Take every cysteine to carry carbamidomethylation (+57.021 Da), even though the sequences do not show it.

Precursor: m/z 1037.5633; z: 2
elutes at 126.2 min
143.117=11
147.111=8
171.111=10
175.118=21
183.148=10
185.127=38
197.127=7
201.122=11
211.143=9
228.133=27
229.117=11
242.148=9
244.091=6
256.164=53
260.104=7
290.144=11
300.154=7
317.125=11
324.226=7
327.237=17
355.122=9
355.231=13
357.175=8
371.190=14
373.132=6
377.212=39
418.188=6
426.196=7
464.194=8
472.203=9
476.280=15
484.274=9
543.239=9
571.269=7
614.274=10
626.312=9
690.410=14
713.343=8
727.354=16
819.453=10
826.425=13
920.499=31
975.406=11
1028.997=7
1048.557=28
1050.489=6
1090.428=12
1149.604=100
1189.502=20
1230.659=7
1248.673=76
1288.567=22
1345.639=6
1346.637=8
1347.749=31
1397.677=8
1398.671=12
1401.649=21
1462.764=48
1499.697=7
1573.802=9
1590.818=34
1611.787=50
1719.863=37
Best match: IAAVEQDVVTQTETLVTTR [fairly high]
Modified residues: none; Calculated monoisotopic mass: 2073.0954 Da; Mass error: +8.0 ppm; Matched intensity: 69%; Bond coverage: 15 of 18; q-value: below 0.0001
Ions assigned:
internal-AV-CO 143.117
internal-AV 171.111
y1 175.118
b2 185.127
internal-VT 201.122
internal-VE 229.117
internal-AAV 242.148
internal-QD 244.091
b3 256.164
internal-AVE 300.154
a4 327.237
internal-EQD-H2O 355.122
b4 355.231
internal-VEQ 357.175
internal-AAVE 371.190
internal-EQD 373.132
y3 377.212
internal-VEQD 472.203
y4 476.280
b5 484.274
y6 690.410
b7 727.354
y7 819.453
b8 826.425
y8 920.499
y9 1048.557
y10 1149.604
y11-H2O 1230.659
y11 1248.673
y12 1347.749
y13 1462.764
y14-NH3 1573.802
y14 1590.818
y15 1719.863
Likely also present: QMGFPIIVVDQEQQGDDR/2 at m/z 1038.00, with b2 260.104, y2 290.144, b3 317.125, b4 464.194, y8 975.406, y9 1090.428, y10 1189.502, y11 1288.567, y12 1401.649, y14 1611.787

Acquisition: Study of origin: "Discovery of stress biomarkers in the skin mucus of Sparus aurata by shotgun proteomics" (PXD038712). This one is from Sparus aurata. Skin mucus diluted, solubilised with DTT/EDTA buffer, cleaned up with a 2D clean-up kit, SP3 preparation, trypsin/LysC digestion; nanoLC C18 (50 cm) on Q Exactive, positive DDA top-10 HCD. Sample conditions: material: skin mucus; treatment: hypoxia. Proteolytic enzyme: trypsin. The measurements were made on Q Exactive.